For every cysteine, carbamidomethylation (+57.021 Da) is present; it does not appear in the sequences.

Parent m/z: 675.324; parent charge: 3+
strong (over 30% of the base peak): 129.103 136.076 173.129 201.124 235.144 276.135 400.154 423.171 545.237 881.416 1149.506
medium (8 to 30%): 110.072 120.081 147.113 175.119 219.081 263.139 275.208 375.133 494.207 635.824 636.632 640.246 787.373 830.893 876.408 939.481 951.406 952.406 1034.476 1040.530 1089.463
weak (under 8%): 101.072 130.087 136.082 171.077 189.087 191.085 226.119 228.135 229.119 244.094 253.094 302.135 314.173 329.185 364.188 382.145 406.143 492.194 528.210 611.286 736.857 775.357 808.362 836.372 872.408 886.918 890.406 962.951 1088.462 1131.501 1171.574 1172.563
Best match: VYTSTSDVMTHENFHKK, 99%
Chemical formula: C88H134N24O29S
Theoretical neutral mass: 2022.9469 Da
Intensity explained: 42%
Bond coverage: 11 of 16
Order not fixed by the main ion series: S6-D7, H11-H15
Identified fragments: 110.072 [Imm-H], 120.081 [Imm-F], 129.103 [y1-H2O], 130.087 [y1-NH3], 136.076 [Imm-Y], 147.113 [y1], 235.144 [a2], 263.139 [b2], 275.208 [y2], 302.135 [SDV internal], 364.188 [b3], 635.824 [y10 2+], 736.857 [y12 2+], 787.373 [y13 2+], 830.893 [y14 2+], 872.408 [y15-H2O 2+], 881.416 [y15 2+], 939.481 [y7], 962.951 [y16 2+], 1040.530 [y8], 1171.574 [y9]

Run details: Organism(s): Homo sapiens. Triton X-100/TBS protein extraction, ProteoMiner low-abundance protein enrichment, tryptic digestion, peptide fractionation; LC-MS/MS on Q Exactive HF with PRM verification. Sample conditions: material: bladder tissue; method: LC-MS/MS, Q Exactive HF. Proteins were digested with trypsin. Note that fragmentation was by HCD.